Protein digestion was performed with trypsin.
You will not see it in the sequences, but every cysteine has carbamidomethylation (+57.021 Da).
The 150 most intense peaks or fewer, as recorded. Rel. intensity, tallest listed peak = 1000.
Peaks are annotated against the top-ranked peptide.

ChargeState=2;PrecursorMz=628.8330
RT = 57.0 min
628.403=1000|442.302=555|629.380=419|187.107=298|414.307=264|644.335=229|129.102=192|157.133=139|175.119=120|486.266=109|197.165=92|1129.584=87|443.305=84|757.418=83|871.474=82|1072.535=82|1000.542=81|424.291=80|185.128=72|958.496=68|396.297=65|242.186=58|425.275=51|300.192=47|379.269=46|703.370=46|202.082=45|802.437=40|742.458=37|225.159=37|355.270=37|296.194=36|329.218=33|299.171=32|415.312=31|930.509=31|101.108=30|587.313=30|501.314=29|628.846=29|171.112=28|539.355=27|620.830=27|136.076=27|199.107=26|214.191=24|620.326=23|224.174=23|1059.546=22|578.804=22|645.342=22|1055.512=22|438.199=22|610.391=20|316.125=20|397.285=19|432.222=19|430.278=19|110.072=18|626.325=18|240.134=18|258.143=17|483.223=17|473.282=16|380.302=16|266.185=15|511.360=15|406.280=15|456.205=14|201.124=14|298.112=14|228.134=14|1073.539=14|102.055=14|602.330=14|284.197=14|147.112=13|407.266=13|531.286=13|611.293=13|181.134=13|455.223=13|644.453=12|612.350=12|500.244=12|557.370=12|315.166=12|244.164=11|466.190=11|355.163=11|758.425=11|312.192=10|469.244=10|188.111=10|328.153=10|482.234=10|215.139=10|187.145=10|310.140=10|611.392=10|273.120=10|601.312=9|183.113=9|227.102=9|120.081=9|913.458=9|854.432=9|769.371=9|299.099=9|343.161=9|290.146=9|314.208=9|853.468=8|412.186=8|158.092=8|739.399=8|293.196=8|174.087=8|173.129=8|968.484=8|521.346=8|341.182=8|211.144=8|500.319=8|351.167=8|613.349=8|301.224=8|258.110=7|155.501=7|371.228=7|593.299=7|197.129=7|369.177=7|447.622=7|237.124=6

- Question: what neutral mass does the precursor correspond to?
  By the relation M = (m/z − 1.00728) × 2, M is 1255.651 Da.

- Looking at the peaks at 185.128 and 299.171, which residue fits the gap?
  The spacing comes out at 114.043. That corresponds to asparagine (N), residue mass 114.043.

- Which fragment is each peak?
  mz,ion
175.119,y1 +R
290.146,y2 +D
486.266,y4 +PV
587.313,y5 +T
644.335,y6 +G
757.418,y7 +L
958.496,y9 +SN
1072.535,y10 +N
185.128,b2 +AI
299.171,b3 +N
500.244,b5 +SN
158.092,y1-NH3
273.120,y2-NH3
469.244,y4-NH3
626.325,y6-H2O
854.432,y8-NH3
1055.512,y10-NH3
369.177,b4-NH3
482.234,b5-H2O
483.223,b5-NH3
157.133,a2
298.112,internal-NSN-H2O
315.166,internal-INS
316.125,internal-NSN
645.342,y6+i
758.425,y7+i
1073.539,y10+i

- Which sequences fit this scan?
  AINSNLGTPVDR
Confidence in the match: very strong, 99%
Likely also present: KEEELQAALAR/2 at m/z 629.34, with b2 258.143, y4 430.278, y5 501.314, y7 742.458, y9 1000.542, y10 1129.584